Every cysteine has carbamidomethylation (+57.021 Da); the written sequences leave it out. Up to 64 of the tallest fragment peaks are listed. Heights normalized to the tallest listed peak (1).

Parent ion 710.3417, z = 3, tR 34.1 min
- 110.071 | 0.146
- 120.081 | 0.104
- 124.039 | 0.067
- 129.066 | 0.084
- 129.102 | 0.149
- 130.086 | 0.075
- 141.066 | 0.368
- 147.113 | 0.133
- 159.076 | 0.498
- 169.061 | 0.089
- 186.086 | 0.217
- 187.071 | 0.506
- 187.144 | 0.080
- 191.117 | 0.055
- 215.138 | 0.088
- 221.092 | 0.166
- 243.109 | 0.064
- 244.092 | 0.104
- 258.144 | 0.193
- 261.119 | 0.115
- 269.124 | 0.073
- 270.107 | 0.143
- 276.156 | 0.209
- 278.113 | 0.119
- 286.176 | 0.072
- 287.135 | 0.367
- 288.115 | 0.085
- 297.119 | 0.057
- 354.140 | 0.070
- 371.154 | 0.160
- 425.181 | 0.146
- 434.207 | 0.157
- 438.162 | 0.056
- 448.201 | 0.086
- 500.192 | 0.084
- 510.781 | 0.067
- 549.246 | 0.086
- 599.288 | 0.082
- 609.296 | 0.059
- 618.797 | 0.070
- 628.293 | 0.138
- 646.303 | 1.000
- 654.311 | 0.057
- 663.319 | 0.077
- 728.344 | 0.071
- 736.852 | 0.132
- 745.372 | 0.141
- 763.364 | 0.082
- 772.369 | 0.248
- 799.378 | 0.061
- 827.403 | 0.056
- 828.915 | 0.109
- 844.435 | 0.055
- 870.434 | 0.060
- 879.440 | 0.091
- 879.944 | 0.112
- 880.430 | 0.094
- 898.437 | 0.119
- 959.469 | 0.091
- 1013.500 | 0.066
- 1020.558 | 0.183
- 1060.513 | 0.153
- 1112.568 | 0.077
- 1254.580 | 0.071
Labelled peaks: H immonium = 110.071, F immonium = 120.081, internal-AG = 129.066, y1-H2O = 129.102, y1-NH3 = 130.086, y1 = 147.113, a2 = 159.076, b2-H2O = 169.061, internal-GQ = 186.086, b2 = 187.071, internal-TL-CO = 187.144, internal-TL = 215.138, b3 = 244.092, y2-H2O = 258.144, internal-GQT-H2O = 269.124, y2 = 276.156, internal-TLA = 286.176, internal-GQT = 287.135, b4-H2O = 354.140, internal-PTGD = 371.154, y4 = 448.201, y5 = 549.246, y11²⁺ = 599.288, y12-H2O²⁺ = 618.797, y6-H2O = 628.293, y6 = 646.303, y13-H2O²⁺ = 654.311, y13²⁺ = 663.319, y7-NH3 = 728.344, y14²⁺ = 736.852, y7 = 745.372, y15-H2O²⁺ = 763.364, y15²⁺ = 772.369, y8-NH3 = 827.403, y16²⁺ = 828.915, y8 = 844.435, y17-H2O²⁺ = 870.434, y17²⁺ = 879.440, y17²⁺ M+1 = 879.944, y9 = 959.469, y10 = 1060.513, y12 = 1254.580
Possible sequences:
- GEGQTLAFAGHTDVVPTGDEK 99%
Modified residues: none
Chemical formula: C91H141N25O34
Calculated mass: 2128.0073 Da
Mass error: -1.9 ppm
Bonds covered: 18 of 20
Stretches of unproven order: G1-E2, G18-D19

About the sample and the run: Proteins were cut into peptides with trypsin. Mass spectrometer: Q Exactive. Fragmentation method: HCD.